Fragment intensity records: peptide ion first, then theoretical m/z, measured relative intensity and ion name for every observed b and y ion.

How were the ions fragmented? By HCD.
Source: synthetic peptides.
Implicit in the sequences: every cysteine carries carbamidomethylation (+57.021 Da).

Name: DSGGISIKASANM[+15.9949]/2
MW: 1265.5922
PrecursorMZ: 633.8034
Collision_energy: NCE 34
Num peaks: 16
166.053 93 y1
203.066 21 b2
260.088 4 b3
280.096 26 y2
317.109 100 b4
430.193 14 b5
438.165 4 y4
504.263 5 y10^2
630.309 7 b7
637.297 35 y6
750.381 15 y7
829.441 10 b9
837.413 70 y8
916.473 7 b10
950.498 7 y9
1007.519 6 y10

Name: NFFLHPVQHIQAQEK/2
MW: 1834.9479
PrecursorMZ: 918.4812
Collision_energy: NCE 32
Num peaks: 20
147.113 11 y1
262.119 45 b2
276.155 12 y2
409.187 100 b3
475.251 19 y4
522.271 17 b4
560.788 14 b9^2
603.310 21 y5
657.849 19 y11^2
659.330 37 b5
681.359 10 b11^2
716.394 11 y6
853.453 14 y7
981.511 14 y8
983.510 12 b8
1120.569 14 b9
1177.632 98 y10
1233.653 15 b10
1314.691 20 y11
1427.775 11 y12

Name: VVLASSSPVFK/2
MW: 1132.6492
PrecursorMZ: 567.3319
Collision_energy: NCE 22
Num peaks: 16
147.113 3 y1
199.144 90 b2
294.181 3 y2
312.228 35 b3
383.265 19 b4
468.263 39 y9^2
470.297 5 b5
490.302 6 y4
517.798 5 y10^2
557.329 2 b6
577.334 8 y5
664.366 17 y6
751.398 64 y7
822.436 60 y8
935.520 100 y9
1034.588 3 y10

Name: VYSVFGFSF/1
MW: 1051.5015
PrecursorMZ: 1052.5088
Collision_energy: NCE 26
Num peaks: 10
166.086 9 y1
253.118 20 y2
350.171 61 b3
400.187 22 y3
449.239 25 b4
596.308 19 b5
604.277 100 y5
653.329 21 b6
703.345 22 y6
800.398 32 b7

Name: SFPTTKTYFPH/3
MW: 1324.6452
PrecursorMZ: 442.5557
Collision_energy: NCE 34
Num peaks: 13
156.077 73 y1
253.130 100 y2
396.706 8 y6^2
400.198 15 y3
447.229 6 y7^2
497.753 14 y8^2
537.269 3 b9^2
546.280 13 y9^2
563.261 8 y4
664.309 13 y5
792.404 7 y6
893.452 6 y7
994.499 4 y8

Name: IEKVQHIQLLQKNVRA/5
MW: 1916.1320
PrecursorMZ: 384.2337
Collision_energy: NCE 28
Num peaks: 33
230.137 2 y4^2
243.134 8 b2
246.156 12 y2
294.185 11 y5^2
326.191 2 b8^3
345.224 36 y3
357.221 2 y9^3
358.214 6 y6^2
368.211 13 b6^2
394.915 2 y10^3
414.756 18 y7^2
424.753 5 b7^2
440.602 11 y11^3
459.267 100 y4
471.298 19 y8^2
483.288 5 y12^3
486.965 2 b12^3
488.782 22 b8^2
516.311 26 y13^3
535.327 19 y9^2
545.324 13 b9^2
559.009 6 y14^3
587.362 41 y5
591.870 14 y10^2
601.866 2 b10^2
660.399 17 y11^2
715.421 22 y6
724.428 3 y12^2
735.415 7 b6
828.505 5 y7
848.499 2 b7
941.589 3 y8
976.557 3 b8

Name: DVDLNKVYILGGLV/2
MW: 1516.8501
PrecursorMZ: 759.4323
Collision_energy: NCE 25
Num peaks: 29
118.086 4 y1
215.103 17 b2
231.170 34 y2
288.192 7 y3
330.130 22 b3
345.213 31 y4
443.214 9 b4
458.297 38 y5
474.245 6 b8^2
530.787 14 b9^2
557.257 8 b5
571.381 16 y6
587.329 20 b10^2
615.840 24 b11^2
644.351 100 b12^2
685.352 6 b6
700.893 22 b13^2
734.445 13 y7
784.420 20 b7
833.513 4 y8
947.483 28 b8
961.608 4 y9
1060.567 50 b9
1075.651 12 y10
1173.651 36 b10
1188.735 4 y11
1230.673 8 b11
1287.694 65 b12
1303.762 7 y12

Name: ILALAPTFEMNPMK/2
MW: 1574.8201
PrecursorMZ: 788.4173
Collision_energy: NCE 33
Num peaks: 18
147.113 5 y1
227.175 58 b2
278.153 2 y2
298.213 97 b3
375.206 17 y3
411.297 10 b4
482.334 5 b5
489.249 14 y4
547.754 18 y9^2
583.273 3 y10^2
620.289 12 y5
749.332 7 y6
896.400 9 y7
997.448 8 y8
1094.501 100 y9
1165.538 32 y10
1278.622 11 y11
1349.659 16 y12

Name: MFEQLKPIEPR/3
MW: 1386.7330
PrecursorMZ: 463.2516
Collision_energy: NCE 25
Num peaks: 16
272.172 21 y2
279.116 8 b2
306.179 12 y5^2
370.227 2 y6^2
401.214 2 y3
408.159 2 b3
426.769 1 y7^2
490.798 6 y8^2
514.298 2 y4
536.217 3 b4
555.319 51 y9^2
611.351 40 y5
628.854 100 y10^2
649.301 3 b5
739.446 4 y6
852.530 3 y7

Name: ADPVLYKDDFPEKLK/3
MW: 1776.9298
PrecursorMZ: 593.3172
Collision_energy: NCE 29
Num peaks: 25
147.113 11 y1
187.071 25 b2
260.197 9 y2
284.124 5 b3
307.697 16 y5^2
381.231 12 y6^2
383.193 3 b4
388.292 9 y3
496.277 4 b5
517.334 7 y4
560.306 23 y9^2
614.387 51 y5
641.838 29 y10^2
698.380 100 y11^2
747.914 45 y12^2
761.456 20 y6
787.435 4 b7
796.440 80 y13^2
853.954 1 y14^2
876.483 9 y7
991.509 23 y8
1017.489 5 b9
1119.604 15 y9
1282.668 9 y10
1395.752 4 y11

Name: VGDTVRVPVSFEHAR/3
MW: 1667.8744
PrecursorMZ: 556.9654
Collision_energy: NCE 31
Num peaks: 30
157.097 7 b2
175.119 9 y1
192.111 2 y3^2
246.156 1 y2
272.124 2 b3
314.674 2 b6^2
330.167 5 y5^2
364.208 3 b7^2
373.172 1 b4
373.683 5 y6^2
383.215 9 y3
412.735 6 b8^2
471.743 3 y8^2
512.258 8 y4
599.328 4 y10^2
628.341 6 b6
648.862 8 y11^2
659.326 8 y5
699.386 27 y12^2
727.410 9 b7
746.358 27 y6
747.889 2 b14^2
756.900 30 y13^2
785.410 100 y14^2
824.462 2 b8
845.426 2 y7
923.531 3 b9
942.479 7 y8
1010.563 3 b10
1041.548 2 y9